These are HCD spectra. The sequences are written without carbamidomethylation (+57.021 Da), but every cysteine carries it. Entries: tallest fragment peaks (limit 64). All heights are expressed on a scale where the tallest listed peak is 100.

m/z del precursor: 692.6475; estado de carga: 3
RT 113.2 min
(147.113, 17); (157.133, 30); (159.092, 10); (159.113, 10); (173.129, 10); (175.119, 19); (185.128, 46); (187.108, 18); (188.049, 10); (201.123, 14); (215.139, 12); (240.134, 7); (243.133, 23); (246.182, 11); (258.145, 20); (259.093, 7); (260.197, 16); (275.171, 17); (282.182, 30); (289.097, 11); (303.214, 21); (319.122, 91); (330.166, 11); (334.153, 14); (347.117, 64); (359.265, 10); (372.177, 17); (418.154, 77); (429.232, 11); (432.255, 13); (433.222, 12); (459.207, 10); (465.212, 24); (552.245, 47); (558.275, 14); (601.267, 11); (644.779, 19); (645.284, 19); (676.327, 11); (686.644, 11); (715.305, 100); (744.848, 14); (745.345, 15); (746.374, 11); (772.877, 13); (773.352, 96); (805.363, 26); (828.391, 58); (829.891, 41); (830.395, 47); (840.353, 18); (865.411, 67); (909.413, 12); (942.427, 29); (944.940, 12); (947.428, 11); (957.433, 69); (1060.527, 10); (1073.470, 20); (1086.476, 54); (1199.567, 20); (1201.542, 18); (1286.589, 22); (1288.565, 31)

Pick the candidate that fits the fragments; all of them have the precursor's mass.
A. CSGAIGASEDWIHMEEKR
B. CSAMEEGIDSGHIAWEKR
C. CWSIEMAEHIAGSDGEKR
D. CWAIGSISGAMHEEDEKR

Candidate D. Series b and y, matched ions: 3 for A, 3 for B, 5 for C and 17 for D.

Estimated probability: 0.99
Fragment annotation: {"internal AI-CO": 157.133, "W immonium": 159.092, "internal SI-CO": 173.129, "y1": 175.119, "internal AI": 185.128, "internal SI": 201.123, "internal EK-H2O": 240.134, "internal EK": 258.145, "internal EE": 259.093, "y2": 303.214, "a2": 319.122, "b2": 347.117, "b3": 418.154, "y3": 432.255, "y10++": 601.267, "y11++": 644.779, "y11++ 13C": 645.284, "y5": 676.327, "parent-H2O+++": 686.644, "y13++": 744.848, "y13++ 13C": 745.345, "y14++": 773.352, "y6": 805.363, "y15++": 829.891, "y15++ 13C": 830.395, "y16++": 865.411, "y7": 942.427, "y8": 1073.470, "y10": 1201.542, "y11": 1288.565}
Looks chimeric with: VSLEEIYSGCTK (2+), giving y1 147.113, b2 187.108, b4 429.232, y4 465.212, y5 552.245, b5 558.275, y6 715.305, y7 828.391, y8 957.433, y9 1086.476, y10 1199.567, y11 1286.589